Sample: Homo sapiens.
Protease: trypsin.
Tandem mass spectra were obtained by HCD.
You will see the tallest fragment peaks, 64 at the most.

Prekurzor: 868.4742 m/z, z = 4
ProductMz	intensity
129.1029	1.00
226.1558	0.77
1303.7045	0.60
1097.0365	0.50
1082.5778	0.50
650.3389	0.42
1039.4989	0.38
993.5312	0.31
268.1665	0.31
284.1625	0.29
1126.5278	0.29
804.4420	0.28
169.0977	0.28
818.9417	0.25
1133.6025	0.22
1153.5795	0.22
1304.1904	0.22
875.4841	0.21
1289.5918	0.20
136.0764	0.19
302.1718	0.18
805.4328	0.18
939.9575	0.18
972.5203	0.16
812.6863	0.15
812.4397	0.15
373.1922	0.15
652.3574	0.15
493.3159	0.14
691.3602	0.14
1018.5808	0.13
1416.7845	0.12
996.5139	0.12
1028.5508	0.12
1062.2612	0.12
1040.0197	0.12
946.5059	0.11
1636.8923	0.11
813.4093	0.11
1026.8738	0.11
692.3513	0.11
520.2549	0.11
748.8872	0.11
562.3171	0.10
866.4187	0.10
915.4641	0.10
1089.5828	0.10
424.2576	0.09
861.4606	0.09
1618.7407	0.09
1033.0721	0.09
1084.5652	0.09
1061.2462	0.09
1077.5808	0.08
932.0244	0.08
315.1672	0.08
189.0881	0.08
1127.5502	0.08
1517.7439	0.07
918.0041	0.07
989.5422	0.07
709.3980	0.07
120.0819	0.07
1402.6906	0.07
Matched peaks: y1-H2O = 129.1029, imm. Y = 136.0764, b2 = 226.1558, int(PAV) = 268.1665, int(SIN) = 315.1672, int(KPM[Oxidation]) = 373.1922, b5 = 493.3159, y4 = 562.3171, y11^2 = 652.3574, y5 = 691.3602, y6 = 804.4420, y14^2 = 818.9417, b16^2 = 861.4606, y15^2 = 875.4841, b17^2 = 918.0041, y16^2 = 932.0244, b18^2 = 946.5059, y26^3 = 993.5312, y8 = 1018.5808, y29^3 = 1082.5778, y19^2 = 1089.5828, y9 = 1133.6025, y11 = 1303.7045, y12 = 1416.7845, y14 = 1636.8923
Proposed peptide: PKPAVPMKPM[Oxidation]SINSNLLGYIGIDTIIEQMRK
Probability: 0.45
Also possible: PKPAVPM[Oxidation]KPMSINSNLLGYIGIDTIIEQMRK (0.40)
Protein match: Neuronal-specific septin-3 (SEPTIN3, Q9UH03) | Species: Homo sapiens | Precursor neutral mass: 3469.868 Da